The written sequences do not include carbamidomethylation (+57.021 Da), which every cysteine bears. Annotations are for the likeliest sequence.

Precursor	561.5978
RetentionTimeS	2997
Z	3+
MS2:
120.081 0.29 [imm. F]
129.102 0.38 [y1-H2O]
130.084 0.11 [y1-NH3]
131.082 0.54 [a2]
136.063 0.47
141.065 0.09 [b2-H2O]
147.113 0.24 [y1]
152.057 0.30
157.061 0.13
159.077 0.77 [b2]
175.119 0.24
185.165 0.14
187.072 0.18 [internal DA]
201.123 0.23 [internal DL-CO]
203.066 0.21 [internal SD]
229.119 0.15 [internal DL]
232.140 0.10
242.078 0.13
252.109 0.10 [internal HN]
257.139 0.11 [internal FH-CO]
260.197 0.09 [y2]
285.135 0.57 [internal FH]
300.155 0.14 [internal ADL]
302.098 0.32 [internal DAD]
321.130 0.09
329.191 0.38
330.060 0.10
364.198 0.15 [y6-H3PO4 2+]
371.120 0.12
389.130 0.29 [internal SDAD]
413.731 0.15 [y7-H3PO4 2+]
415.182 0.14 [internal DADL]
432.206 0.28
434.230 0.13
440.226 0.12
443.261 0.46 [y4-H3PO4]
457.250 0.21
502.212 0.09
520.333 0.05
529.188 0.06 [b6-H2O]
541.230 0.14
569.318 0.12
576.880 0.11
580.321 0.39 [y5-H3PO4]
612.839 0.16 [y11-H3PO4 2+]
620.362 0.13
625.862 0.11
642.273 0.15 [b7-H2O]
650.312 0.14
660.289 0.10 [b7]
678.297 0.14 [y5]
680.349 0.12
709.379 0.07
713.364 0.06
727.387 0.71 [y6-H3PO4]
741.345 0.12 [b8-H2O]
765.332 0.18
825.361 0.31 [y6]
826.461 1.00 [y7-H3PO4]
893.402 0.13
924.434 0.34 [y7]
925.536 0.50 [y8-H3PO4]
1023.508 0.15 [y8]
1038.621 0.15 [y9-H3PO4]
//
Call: TGSDADLVVFHNS[Phospho]LK
Probability: 99%
Mods: phosphorylation on S13; Elemental formula: C70H112N19O27P; Precursor mass error: +0.2 ppm; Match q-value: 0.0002; Source protein: 2'-5'-oligoadenylate synthase 2 (OAS2, P29728); Position in protein: 405-419; Residues the ladder does not order: T1-G2, S3-L7, H11-S13

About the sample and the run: The sample is from Homo sapiens. Sample details: material: cancer cell line. Protein cleavage by trypsin. The peptides were measured on Q Exactive Plus.